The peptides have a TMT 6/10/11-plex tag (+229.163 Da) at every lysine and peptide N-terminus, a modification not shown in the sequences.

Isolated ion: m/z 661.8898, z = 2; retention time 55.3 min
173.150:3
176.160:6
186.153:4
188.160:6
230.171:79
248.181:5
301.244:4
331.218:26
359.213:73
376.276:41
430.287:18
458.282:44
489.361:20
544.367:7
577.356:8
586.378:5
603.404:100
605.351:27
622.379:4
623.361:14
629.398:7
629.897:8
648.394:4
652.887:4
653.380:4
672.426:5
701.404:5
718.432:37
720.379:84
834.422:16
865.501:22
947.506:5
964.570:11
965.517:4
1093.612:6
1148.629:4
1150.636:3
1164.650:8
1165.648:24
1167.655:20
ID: EVFDNLK - secure
Formula: C55[13C]8H101N11[15N]2O17; Calculated monoisotopic mass: 1321.7647 Da; Backbone bonds with an ion: 6 of 6; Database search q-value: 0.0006; Residues the ladder does not order: none
Peak annotations:
376.276: y1
489.361: y2
603.404: y3
718.432: y4
865.501: y5
964.570: y6
359.213: b1
458.282: b2
605.351: b3
720.379: b4
834.422: b5
947.506: b6
586.378: y3-NH3
701.404: y4-NH3
331.218: a1
430.287: a2
577.356: a3
652.887: precursor-H2O^2+
653.380: precursor-NH3^2+
230.171: cleaved tag

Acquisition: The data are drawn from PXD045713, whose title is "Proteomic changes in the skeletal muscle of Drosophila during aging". The sample is from Drosophila melanogaster. Conditions of this sample: run type: fraction series; strain: w1118; material: thorax (skeletal muscle), male; mixed conditions: age 1 week and 8 weeks; fraction: 15. The digesting enzyme was trypsin. Fragmentation: HCD; instrument: Orbitrap Fusion.